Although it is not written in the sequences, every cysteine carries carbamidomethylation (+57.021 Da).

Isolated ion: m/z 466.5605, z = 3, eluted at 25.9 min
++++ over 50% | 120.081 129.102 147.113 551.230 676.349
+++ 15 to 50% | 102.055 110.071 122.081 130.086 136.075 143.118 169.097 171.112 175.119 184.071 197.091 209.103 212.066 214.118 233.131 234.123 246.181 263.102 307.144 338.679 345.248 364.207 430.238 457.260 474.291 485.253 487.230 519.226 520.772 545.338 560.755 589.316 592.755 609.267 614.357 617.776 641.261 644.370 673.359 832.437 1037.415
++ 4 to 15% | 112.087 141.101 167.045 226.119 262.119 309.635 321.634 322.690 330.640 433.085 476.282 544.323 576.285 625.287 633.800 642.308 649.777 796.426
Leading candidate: NNEAHGVSDEVVK
Assignment confidence: very strong, 99%
Modifications: none; Chemical formula: C57H92N18O23; Calculated mass: 1396.6583 Da; Precursor mass error: +1.0 ppm; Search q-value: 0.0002; Species: Marchantia polymorpha; Order taken from the database: N2-E3, G6-V7
Fragment ions: immonium E (102.06), immonium H (110.07), y1-H2O (129.10), y1-NH3 (130.09), y1 (147.11), b2-NH3 (212.07), y2 (246.18), y6²⁺ (338.68), y3 (345.25), y4-NH3 (457.26), y4 (474.29), y9²⁺ (485.25), y10²⁺ (520.77), y11-H2O²⁺ (576.29), y5 (589.32), y12-NH3²⁺ (633.80), y12²⁺ (642.31), y6 (676.35), y8 (832.44)

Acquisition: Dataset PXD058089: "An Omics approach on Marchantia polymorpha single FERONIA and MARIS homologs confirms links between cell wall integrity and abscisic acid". The sample material stems from Marchantia polymorpha. Recorded for this sample: run type: fraction series; material: thallus with rhizoids; pooled conditions: Tak-1, Tak-2, Mpfer-1, Mpmri-1; extract: strong cation exchange fractionation; fraction: SCX fraction 6. Digestion was done with trypsin. Fragmentation: HCD; instrument: Q Exactive Plus.